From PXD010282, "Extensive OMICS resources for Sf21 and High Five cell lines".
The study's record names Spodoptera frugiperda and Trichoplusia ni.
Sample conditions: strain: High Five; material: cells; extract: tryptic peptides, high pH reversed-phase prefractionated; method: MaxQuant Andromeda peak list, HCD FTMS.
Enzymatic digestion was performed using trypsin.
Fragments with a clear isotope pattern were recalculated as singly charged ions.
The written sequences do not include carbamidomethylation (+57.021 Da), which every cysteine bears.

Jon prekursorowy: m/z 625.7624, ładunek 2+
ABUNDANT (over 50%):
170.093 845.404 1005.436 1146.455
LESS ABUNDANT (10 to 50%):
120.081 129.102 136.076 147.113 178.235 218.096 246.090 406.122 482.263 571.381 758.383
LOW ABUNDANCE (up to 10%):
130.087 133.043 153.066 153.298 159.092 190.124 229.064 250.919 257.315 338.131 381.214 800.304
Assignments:
120.08  imm(F)
129.10  y1-H2O
130.09  y1-NH3
133.04  imm(C(cam))
147.11  y1
218.10  a2
229.06  b2-NH3
246.09  b2
381.21  y3
406.12  b3
482.26  y4
758.38  y6
845.40  y7
1005.44  y8
Best match: NMCSFETSFK, very high
PTMs: only the fixed ones
Formula: C53H79N13O18S2
Calculated monoisotopic mass: 1249.5107 Da
Precursor error: -0.4 ppm
Explained intensity: 56%
Cleavages seen: 6 of 9
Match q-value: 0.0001
Order taken from the database: N1-M2, F5-E6, S8-F9